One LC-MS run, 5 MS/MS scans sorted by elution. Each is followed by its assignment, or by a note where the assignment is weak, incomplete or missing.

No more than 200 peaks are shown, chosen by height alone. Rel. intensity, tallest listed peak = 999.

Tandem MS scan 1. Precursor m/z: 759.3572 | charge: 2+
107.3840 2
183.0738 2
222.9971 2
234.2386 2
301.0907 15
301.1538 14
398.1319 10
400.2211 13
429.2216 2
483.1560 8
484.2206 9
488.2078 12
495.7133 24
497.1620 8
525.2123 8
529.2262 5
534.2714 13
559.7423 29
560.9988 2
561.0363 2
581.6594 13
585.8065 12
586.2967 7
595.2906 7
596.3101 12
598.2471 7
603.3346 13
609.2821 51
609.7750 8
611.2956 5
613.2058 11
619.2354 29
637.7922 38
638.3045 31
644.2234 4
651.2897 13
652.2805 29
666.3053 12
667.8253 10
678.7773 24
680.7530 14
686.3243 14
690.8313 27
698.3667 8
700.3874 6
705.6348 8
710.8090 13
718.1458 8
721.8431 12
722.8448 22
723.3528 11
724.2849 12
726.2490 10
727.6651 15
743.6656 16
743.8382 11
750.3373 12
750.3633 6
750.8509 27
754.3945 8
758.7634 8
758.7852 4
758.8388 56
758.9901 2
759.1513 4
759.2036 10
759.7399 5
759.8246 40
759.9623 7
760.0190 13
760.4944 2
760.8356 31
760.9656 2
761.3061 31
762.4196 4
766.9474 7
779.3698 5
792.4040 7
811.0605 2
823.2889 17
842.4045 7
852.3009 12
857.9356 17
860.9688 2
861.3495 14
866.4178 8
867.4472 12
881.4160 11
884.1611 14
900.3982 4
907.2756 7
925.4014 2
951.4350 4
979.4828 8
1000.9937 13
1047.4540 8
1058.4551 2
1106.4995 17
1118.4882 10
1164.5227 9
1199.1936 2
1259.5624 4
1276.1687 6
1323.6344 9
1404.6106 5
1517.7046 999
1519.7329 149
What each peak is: no ion series assigned
Candidates: unassigned

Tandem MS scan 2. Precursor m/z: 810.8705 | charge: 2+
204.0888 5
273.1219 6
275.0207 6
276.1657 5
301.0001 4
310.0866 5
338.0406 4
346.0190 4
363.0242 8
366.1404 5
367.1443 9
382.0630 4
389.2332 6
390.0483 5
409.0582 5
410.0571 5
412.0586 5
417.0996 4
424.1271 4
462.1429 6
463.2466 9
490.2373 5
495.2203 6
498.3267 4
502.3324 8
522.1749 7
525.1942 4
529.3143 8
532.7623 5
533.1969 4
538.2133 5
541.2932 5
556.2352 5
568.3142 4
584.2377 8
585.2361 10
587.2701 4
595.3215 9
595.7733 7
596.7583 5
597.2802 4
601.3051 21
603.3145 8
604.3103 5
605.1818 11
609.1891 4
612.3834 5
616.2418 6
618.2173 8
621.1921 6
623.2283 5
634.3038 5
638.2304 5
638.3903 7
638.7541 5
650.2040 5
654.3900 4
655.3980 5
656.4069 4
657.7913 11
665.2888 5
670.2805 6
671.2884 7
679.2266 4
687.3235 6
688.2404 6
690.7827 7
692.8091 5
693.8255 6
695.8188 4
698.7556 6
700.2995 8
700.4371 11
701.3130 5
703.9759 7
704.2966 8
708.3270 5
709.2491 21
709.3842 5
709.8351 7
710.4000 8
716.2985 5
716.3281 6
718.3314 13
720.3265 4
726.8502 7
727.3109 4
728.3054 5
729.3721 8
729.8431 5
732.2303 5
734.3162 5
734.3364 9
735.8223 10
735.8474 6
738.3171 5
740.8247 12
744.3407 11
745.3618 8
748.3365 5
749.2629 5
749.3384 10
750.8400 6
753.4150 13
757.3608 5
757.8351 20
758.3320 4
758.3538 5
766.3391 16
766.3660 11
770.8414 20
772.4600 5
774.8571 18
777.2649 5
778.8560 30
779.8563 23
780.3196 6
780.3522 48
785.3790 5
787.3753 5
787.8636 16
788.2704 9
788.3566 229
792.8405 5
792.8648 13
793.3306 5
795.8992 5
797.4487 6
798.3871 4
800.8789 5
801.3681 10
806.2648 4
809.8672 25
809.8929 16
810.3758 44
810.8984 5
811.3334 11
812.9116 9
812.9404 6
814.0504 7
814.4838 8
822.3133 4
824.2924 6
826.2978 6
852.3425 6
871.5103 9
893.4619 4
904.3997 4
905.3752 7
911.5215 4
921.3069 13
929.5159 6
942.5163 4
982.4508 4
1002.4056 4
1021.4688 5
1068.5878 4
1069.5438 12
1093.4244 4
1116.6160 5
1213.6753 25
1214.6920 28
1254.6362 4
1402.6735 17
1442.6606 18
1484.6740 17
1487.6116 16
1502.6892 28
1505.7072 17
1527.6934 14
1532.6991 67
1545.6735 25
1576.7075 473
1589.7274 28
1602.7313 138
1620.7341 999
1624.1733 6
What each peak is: no ion series assigned
Candidates: no reliable match

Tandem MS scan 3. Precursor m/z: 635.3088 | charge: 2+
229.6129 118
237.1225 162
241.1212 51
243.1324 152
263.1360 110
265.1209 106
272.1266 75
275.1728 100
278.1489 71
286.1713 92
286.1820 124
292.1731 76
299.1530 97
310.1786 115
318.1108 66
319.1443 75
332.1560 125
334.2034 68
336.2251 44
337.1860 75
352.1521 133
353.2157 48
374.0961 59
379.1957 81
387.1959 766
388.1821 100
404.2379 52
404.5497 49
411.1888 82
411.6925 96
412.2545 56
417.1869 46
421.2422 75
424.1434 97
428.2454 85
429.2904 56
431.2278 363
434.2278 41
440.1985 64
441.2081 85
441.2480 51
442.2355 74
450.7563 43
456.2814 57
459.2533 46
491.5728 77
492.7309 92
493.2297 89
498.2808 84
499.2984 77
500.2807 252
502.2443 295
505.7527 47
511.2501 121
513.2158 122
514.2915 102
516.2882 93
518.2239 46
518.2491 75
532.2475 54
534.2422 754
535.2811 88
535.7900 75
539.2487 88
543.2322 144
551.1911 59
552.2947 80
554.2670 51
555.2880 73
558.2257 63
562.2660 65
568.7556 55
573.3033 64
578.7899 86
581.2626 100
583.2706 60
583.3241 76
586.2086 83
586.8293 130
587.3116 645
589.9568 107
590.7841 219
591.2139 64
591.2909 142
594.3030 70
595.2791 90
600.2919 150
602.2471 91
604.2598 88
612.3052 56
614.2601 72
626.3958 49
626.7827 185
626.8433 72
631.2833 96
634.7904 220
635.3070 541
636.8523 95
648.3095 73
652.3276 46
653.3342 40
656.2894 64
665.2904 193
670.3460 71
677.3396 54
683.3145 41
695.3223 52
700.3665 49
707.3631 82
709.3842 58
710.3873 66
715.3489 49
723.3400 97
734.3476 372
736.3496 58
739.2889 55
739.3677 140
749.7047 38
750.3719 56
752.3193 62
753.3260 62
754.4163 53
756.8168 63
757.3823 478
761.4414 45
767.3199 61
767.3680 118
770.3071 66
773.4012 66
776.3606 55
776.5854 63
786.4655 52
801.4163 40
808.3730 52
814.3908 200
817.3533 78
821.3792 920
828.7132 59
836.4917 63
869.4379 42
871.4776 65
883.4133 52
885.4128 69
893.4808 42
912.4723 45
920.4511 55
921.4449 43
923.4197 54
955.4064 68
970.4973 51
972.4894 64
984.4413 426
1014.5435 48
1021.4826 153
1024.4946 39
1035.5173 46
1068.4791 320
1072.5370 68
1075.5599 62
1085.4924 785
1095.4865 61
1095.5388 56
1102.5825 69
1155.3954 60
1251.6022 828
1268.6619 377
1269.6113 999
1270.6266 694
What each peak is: no ion series assigned
Candidates: unassigned

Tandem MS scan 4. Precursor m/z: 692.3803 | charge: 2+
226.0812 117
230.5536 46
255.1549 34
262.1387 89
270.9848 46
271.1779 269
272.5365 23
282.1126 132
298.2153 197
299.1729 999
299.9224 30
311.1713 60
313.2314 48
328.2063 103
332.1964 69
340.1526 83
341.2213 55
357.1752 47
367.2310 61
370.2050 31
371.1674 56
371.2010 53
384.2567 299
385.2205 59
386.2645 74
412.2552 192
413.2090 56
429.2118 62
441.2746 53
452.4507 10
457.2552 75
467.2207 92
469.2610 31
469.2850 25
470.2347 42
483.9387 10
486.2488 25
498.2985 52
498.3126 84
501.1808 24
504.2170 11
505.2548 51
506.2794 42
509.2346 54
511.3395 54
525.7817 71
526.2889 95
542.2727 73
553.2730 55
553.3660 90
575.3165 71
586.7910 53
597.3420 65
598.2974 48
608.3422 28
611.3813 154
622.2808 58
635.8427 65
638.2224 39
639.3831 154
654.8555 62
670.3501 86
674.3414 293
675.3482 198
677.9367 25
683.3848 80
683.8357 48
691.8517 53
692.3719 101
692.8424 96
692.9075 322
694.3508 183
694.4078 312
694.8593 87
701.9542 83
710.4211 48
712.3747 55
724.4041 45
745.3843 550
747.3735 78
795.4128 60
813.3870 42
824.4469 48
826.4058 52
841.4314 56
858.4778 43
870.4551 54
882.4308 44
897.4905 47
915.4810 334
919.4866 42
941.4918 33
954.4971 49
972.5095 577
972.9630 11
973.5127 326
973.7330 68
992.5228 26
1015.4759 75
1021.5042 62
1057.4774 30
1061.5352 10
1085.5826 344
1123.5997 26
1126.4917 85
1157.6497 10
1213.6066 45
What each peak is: no ion series assigned
Candidates: no reliable match

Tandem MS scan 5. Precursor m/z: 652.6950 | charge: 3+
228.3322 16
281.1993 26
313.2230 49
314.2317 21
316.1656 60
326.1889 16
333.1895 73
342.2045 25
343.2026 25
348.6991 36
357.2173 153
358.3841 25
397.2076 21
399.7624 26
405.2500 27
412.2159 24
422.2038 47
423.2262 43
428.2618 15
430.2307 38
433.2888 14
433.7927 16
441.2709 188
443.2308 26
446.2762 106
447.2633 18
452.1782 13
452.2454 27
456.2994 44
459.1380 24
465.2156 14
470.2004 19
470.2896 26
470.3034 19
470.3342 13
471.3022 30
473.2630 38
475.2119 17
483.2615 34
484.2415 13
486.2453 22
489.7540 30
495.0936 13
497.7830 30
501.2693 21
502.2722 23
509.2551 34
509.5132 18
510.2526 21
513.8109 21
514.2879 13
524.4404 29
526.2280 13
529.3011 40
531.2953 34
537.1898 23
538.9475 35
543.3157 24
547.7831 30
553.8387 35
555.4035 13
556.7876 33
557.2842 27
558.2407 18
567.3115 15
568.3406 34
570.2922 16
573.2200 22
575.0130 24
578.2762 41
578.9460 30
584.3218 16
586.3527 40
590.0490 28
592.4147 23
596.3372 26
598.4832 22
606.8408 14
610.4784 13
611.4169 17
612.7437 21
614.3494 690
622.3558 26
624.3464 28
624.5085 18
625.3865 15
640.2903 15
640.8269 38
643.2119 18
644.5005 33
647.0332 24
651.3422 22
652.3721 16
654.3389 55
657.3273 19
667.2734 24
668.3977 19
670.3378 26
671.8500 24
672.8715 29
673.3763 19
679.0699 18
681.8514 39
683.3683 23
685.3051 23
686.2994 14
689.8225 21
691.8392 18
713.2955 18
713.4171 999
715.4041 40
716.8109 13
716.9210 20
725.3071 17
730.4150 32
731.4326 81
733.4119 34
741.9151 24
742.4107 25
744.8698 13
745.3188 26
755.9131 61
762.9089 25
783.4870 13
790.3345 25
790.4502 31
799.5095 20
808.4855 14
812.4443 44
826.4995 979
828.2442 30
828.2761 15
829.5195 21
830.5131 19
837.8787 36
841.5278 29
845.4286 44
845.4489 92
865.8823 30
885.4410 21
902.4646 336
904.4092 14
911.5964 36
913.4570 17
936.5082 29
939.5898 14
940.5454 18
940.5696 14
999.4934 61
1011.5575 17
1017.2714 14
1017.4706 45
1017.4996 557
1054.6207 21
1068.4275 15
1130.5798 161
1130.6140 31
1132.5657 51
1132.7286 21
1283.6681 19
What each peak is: no ion series assigned
Candidates: none found
Several fragments fit a peptide of similar m/z: KAETAIVLLDGNGNIIWK (3+), giving y2 333.1895, b4 430.2307, y3 446.2762, b5 501.2693, b6 614.3494, b7 713.4171, b8 826.4995, b9 939.5898, b10 1054.6207

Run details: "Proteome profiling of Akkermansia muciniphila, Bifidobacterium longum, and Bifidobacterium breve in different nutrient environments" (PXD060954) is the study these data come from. The sample material stems from Akkermansia muciniphila ATCC BAA-835. Enzymatic digestion was performed using trypsin. Note that the instrument was timsTOF Pro.